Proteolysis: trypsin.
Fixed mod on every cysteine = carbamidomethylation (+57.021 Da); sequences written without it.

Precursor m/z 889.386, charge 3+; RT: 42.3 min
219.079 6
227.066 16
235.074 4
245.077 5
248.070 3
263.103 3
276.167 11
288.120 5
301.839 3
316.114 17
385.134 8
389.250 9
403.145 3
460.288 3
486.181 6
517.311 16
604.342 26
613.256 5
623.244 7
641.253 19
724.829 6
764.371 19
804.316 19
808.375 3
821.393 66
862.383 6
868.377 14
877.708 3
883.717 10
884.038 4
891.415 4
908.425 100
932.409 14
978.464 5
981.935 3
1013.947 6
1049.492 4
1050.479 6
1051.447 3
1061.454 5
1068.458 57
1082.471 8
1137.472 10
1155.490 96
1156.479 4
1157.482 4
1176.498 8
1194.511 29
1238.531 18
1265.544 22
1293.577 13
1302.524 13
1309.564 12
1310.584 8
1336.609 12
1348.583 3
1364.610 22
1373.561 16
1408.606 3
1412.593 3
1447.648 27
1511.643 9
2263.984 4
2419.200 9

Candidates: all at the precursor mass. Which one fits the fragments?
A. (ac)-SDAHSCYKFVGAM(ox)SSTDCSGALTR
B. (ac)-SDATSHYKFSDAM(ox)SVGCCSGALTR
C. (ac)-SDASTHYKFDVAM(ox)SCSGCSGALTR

C: (ac)-SDASTHYKFDVAM(ox)SCSGCSGALTR. Matched ions (b and y): 8 for A, 11 for B and 23 for C.

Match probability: 99%
Fragment annotation:
mz,ion
219.08,int(AM(ox))
227.07,b2-H2O
235.07,int(M(ox)S)
245.08,b2
248.07,int(SC)
263.10,int(FD)
276.17,y2
288.12,a3
316.11,b3
385.13,b4-H2O
389.25,y3
403.15,b4
460.29,y4
486.18,b5-H2O
517.31,y5
604.34,y6
613.26,a6
623.24,b6-H2O
641.25,b6
764.37,y7
804.32,b7
821.39,y8
908.43,y9
932.41,b8
1068.46,y10
1137.47,y11-H2O
1155.49,y11
1176.50,b10-H2O
1194.51,b10
1238.53,y12-CH4SO
1293.58,b11
1302.52,y12
1309.56,y13-CH4SO
1336.61,a12
1364.61,b12
1373.56,y13
1447.65,b13-CH4SO
1511.64,b13
2263.98,y20